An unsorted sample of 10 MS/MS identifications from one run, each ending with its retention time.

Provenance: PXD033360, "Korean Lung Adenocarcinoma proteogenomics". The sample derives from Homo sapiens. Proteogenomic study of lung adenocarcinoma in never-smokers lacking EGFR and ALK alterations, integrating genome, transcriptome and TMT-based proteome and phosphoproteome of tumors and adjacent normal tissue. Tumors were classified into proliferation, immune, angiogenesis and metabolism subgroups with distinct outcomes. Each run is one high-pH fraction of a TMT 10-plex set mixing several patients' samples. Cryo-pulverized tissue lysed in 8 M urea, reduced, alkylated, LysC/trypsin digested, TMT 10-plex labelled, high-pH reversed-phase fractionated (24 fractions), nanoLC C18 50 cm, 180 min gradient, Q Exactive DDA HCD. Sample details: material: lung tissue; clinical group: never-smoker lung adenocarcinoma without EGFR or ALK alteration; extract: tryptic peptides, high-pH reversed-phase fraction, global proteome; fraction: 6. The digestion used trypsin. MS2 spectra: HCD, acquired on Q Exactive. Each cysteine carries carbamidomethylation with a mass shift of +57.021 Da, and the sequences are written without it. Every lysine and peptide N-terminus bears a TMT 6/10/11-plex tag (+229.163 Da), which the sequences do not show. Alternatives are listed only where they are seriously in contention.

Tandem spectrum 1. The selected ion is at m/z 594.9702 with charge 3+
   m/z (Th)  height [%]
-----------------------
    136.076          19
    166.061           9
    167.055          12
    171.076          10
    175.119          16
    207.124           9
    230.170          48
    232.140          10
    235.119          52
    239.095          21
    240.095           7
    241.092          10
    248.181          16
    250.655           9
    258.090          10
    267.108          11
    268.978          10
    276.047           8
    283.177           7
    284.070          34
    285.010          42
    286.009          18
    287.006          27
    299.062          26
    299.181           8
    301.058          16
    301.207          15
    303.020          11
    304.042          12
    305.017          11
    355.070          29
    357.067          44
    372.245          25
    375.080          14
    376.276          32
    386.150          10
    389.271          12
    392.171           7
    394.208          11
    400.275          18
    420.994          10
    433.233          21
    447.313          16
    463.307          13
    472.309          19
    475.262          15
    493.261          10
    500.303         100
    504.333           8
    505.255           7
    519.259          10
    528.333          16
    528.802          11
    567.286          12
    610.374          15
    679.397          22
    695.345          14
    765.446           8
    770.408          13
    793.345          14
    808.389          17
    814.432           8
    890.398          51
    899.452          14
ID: AAQPPAQPCQLCGR, confident
Assignments: 175.119 is y1, 230.170 is intact tag, 232.140 is y2, 301.207 is b1, 372.245 is b2, 386.150 is internal-QPC, 392.171 is y3, 394.208 is internal-AQPP, 472.309 is a3, 500.303 is b3, 505.255 is y4, 765.446 is b6, 793.345 is y6, 890.398 is y7
Elution time: 92.2 minutes

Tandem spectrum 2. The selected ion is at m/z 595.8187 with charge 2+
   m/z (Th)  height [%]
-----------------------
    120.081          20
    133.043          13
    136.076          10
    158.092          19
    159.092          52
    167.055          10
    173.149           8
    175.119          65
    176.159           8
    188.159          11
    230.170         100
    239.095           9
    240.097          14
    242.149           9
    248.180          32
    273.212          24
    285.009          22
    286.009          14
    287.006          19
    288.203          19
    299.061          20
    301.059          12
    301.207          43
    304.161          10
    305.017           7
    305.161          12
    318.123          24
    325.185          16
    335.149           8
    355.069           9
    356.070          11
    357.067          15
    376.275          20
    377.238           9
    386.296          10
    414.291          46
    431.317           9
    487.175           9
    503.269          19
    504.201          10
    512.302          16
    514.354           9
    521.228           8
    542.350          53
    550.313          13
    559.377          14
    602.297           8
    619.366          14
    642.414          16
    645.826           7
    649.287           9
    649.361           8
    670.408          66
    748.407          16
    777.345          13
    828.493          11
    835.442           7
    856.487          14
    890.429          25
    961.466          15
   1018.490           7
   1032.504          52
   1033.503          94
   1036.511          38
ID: ALQQWCR, confident
Assignments: 133.043 is immonium C(cam), 158.092 is y1-NH3, 159.092 is immonium W, 175.119 is y1, 230.170 is intact tag, 273.212 is a1, 301.207 is b1, 318.123 is y2-NH3, 335.149 is y2, 386.296 is a2, 414.291 is b2, 504.201 is y3-NH3, 514.354 is a3, 521.228 is y3, 542.350 is b3, 642.414 is a4, 649.287 is y4, 670.408 is b4, 777.345 is y5, 828.493 is a5, 856.487 is b5, 890.429 is y6
Elution time: 106.3 minutes

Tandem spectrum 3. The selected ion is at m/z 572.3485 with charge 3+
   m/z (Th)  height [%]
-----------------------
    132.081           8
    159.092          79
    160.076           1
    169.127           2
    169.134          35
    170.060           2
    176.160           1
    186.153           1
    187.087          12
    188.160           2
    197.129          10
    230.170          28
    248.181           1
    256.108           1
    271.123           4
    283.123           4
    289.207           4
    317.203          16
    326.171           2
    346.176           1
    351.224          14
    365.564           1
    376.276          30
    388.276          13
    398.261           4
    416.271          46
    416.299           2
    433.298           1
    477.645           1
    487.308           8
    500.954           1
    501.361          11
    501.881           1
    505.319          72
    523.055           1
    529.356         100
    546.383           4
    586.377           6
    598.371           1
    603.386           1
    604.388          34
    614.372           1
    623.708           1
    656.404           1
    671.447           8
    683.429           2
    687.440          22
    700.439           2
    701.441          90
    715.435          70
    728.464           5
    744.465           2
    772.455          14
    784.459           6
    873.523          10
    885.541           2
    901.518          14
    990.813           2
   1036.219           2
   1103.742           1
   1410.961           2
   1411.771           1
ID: SVLWWLPVEK, confident
Assignments: 159.092 is immonium W, 169.134 is internal-PV-CO, 197.129 is internal-PV, 230.170 is intact tag, 289.207 is a1, 317.203 is b1, 326.171 is internal-PVE, 351.224 is y4++, 376.276 is y1, 388.276 is a2, 398.261 is b2-H2O, 416.271 is b2, 487.308 is y2-H2O, 501.361 is a3, 505.319 is y2, 529.356 is b3, 586.377 is y3-H2O, 604.388 is y3, 683.429 is y4-H2O, 687.440 is a4, 701.441 is y4, 715.435 is b4, 873.523 is a5, 901.518 is b5
Elution time: 175.4 minutes

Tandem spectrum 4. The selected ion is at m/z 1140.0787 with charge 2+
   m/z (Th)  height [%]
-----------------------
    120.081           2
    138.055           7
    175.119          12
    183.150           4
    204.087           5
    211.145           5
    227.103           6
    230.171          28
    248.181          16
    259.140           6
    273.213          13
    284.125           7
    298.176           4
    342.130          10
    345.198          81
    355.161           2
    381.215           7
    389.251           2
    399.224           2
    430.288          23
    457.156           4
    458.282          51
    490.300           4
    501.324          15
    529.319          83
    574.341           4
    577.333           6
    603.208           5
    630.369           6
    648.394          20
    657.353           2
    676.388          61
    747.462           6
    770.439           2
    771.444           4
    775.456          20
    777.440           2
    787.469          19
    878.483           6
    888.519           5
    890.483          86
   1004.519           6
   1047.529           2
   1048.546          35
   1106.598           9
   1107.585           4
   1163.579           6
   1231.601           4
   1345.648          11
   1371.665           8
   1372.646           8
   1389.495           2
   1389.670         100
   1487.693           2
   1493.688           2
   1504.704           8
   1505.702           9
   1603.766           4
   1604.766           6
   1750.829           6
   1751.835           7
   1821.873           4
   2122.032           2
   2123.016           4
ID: DLAFVDPEDCTPLSTITR, confident
Assignments: 120.081 is immonium F, 175.119 is y1, 183.150 is internal-PL-CO, 211.145 is internal-PL, 227.103 is internal-PE, 230.171 is intact tag, 259.140 is y2-NH3, 298.176 is internal-PLS, 342.130 is internal-DPE, 345.198 is b1, 389.251 is y3, 399.224 is internal-TPLS, 430.288 is a2, 457.156 is internal-DPED, 458.282 is b2, 490.300 is y4, 501.324 is a3, 529.319 is b3, 577.333 is y5, 603.208 is internal-PEDCT, 648.394 is a4, 676.388 is b4, 747.462 is a5, 770.439 is y7-NH3, 775.456 is b5, 787.469 is y7, 888.519 is y8, 890.483 is b6, 1048.546 is y9, 1163.579 is y10, 1231.601 is b9, 1371.665 is y12-H2O, 1372.646 is y12-NH3, 1389.670 is y12, 1504.704 is y13, 1505.702 is y13 M+1, 1603.766 is y14, 1604.766 is y14 M+1, 1750.829 is y15, 1751.835 is y15 M+1, 1821.873 is y16
Elution time: 165.4 minutes

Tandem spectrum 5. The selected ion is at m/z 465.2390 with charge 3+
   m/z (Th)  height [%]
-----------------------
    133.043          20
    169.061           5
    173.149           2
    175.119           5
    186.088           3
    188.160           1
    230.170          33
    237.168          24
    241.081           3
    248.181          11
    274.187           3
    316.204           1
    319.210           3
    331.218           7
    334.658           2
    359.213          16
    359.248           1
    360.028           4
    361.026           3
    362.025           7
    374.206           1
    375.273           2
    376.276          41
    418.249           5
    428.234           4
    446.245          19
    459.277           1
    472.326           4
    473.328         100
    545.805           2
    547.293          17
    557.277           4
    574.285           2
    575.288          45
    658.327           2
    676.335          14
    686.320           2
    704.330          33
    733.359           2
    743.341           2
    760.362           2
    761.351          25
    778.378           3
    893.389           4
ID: ESEEGCPK, confident
Assignments: 133.043 is immonium C(cam), 230.170 is intact tag, 237.168 is y2++, 331.218 is a1, 359.213 is b1, 359.248 is y1-NH3, 376.276 is y1, 418.249 is a2, 428.234 is b2-H2O, 446.245 is b2, 473.328 is y2, 547.293 is a3, 557.277 is b3-H2O, 575.288 is b3, 676.335 is a4, 686.320 is b4-H2O, 704.330 is b4, 733.359 is a5, 743.341 is b5-H2O, 761.351 is b5
Elution time: 71.9 minutes

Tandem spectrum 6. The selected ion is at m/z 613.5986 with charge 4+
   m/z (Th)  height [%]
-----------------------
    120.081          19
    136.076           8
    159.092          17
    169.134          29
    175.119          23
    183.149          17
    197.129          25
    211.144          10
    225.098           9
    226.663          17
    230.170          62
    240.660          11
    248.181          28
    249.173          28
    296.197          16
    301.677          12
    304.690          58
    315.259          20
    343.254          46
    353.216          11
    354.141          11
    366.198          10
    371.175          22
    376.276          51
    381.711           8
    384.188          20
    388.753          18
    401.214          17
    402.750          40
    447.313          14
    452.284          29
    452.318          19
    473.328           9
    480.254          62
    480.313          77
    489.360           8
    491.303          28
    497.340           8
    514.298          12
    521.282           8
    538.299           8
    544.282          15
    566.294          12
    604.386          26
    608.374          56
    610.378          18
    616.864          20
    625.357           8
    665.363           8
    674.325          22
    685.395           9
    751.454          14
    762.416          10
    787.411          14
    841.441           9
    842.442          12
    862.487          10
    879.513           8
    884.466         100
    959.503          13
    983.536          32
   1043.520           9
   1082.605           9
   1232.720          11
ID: LHQPVVLTDHVVPLCLPER, confident
Assignments: 169.134 is internal-PV-CO, 175.119 is y1, 183.149 is internal-PL-CO, 197.129 is internal-PV, 211.144 is internal-PL, 230.170 is intact tag, 240.660 is b2++, 296.197 is internal-PVV, 304.690 is b3++, 315.259 is a1, 343.254 is b1, 353.216 is b4++, 354.141 is internal-TDH, 371.175 is internal-PLC, 384.188 is y3-NH3, 401.214 is y3, 402.750 is b5++, 452.284 is b6++, 452.318 is a2, 480.313 is b2, 514.298 is y4, 608.374 is b3, 616.864 is b9++, 625.357 is internal-PVVLTD, 674.325 is y5, 685.395 is b10++, 787.411 is y6, 884.466 is y7, 983.536 is y8, 1082.605 is y9, 1232.720 is b9
Apparently also in the isolation window: TRDELDQFLDK (3+), giving 376.276 is y1, 491.303 is y2, 604.386 is y3, 751.454 is y4, 879.513 is y5, 959.503 is b6
Elution time: 141.8 minutes

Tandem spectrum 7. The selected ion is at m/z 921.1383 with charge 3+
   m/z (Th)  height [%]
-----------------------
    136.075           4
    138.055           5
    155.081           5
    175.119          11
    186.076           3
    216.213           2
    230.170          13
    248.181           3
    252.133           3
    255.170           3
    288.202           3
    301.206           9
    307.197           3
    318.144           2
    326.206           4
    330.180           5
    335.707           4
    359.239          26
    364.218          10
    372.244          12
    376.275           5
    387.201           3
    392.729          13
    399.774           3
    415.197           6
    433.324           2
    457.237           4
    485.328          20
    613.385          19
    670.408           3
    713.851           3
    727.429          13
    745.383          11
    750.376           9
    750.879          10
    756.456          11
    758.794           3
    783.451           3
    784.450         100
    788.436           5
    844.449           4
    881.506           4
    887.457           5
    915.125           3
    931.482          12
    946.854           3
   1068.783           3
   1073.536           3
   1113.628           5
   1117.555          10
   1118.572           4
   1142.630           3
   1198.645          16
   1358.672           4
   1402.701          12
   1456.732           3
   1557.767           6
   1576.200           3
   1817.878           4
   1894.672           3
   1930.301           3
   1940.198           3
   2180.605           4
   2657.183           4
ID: AALQGGGPPYGPPSTWSVSTM[Oxidation]DALR, fairly confident
Assignments: 136.075 is immonium Y, 155.081 is internal-GP, 175.119 is y1, 230.170 is intact tag, 252.133 is internal-GPP, 288.202 is y2, 301.206 is b1, 318.144 is internal-PYG, 359.239 is y3, 372.244 is b2, 415.197 is internal-GPPY, 457.237 is y4-NH3, 485.328 is b3, 613.385 is b4, 670.408 is b5, 727.429 is b6, 745.383 is y7-CH4SO, 756.456 is a7, 784.450 is b7, 844.449 is y8-CH4SO, 881.506 is b8, 915.125 is precursor-H2O+++, 931.482 is y9-CH4SO, 1117.555 is y10-CH4SO, 1198.645 is b11, 1402.701 is y13-CH4SO
Elution time: 139.2 minutes

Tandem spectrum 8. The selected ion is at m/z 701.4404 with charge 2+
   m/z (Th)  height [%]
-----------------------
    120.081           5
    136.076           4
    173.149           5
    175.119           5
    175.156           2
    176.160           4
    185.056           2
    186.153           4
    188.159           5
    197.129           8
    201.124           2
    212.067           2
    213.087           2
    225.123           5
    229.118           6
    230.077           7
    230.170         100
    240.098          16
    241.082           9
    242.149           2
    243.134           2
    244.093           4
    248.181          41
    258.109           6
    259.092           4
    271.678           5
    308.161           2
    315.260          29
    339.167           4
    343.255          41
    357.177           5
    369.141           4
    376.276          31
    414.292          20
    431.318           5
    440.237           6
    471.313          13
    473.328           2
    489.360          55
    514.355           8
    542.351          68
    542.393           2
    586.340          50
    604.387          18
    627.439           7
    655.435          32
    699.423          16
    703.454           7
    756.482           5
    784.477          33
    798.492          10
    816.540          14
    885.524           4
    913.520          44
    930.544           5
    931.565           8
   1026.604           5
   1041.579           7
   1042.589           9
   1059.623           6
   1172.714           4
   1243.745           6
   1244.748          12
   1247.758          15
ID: IQDLVDLK, confident
Assignments: 201.124 is internal-DL-CO, 229.118 is internal-DL, 230.170 is intact tag, 244.093 is internal-QD, 315.260 is a1, 343.255 is b1, 357.177 is internal-QDL, 376.276 is y1, 471.313 is b2, 489.360 is y2, 586.340 is b3, 604.387 is y3, 699.423 is b4, 703.454 is y4, 798.492 is b5, 816.540 is y5, 885.524 is a6, 913.520 is b6, 931.565 is y6, 1026.604 is b7, 1042.589 is y7-NH3, 1059.623 is y7
Elution time: 157.6 minutes

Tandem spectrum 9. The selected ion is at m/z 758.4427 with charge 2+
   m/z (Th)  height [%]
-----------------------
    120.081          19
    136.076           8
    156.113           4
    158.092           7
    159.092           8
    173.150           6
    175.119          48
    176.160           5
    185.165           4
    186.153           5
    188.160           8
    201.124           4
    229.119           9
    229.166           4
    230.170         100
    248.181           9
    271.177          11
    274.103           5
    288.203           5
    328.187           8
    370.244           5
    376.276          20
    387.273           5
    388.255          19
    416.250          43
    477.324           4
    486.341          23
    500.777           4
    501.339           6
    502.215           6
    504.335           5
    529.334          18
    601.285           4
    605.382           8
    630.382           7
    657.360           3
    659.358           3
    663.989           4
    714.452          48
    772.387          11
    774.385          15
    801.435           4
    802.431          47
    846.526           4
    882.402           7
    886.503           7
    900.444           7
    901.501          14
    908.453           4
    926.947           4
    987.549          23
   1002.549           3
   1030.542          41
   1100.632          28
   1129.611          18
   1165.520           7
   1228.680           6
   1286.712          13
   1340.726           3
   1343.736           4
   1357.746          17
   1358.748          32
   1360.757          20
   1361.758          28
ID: WITGDVEVVLR, confident
Assignments: 158.092 is y1-NH3, 159.092 is immonium W, 175.119 is y1, 201.124 is internal-VE-CO, 229.119 is internal-VE, 230.170 is intact tag, 271.177 is y2-NH3, 274.103 is internal-TGD, 288.203 is y2, 328.187 is internal-VEV, 370.244 is y3-NH3, 387.273 is y3, 388.255 is a1, 416.250 is b1, 486.341 is y4, 501.339 is a2, 529.334 is b2, 630.382 is b3, 714.452 is y6, 802.431 is b5, 886.503 is y8, 901.501 is b6, 987.549 is y9, 1002.549 is a7, 1030.542 is b7, 1100.632 is y10, 1129.611 is b8, 1228.680 is b9
Elution time: 163.3 minutes

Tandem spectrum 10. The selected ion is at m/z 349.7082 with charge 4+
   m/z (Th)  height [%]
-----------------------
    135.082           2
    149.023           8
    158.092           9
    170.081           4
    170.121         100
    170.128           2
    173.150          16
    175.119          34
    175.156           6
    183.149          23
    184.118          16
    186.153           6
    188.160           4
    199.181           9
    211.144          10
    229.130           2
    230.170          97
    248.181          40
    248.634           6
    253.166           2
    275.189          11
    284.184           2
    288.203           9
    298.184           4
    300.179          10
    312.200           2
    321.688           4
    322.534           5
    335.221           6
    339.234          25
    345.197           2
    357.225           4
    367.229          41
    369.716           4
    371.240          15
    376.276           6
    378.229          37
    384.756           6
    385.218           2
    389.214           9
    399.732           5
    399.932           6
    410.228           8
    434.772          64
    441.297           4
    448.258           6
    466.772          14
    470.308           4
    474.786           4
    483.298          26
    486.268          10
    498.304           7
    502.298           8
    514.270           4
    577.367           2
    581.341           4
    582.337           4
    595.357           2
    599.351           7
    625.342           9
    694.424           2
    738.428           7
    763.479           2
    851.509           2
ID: HPLIRDM[Oxidation]LR, fairly confident
Assignments: 158.092 is y1-NH3, 175.119 is y1, 184.118 is b1++, 230.170 is intact tag, 288.203 is y2, 339.234 is a1, 367.229 is b1, 371.240 is y3-CH4SO, 378.229 is y6-CH4SO++, 410.228 is y6++, 434.772 is y7-CH4SO++, 466.772 is y7++, 486.268 is y4-CH4SO, 577.367 is b3
Elution time: 75.6 minutes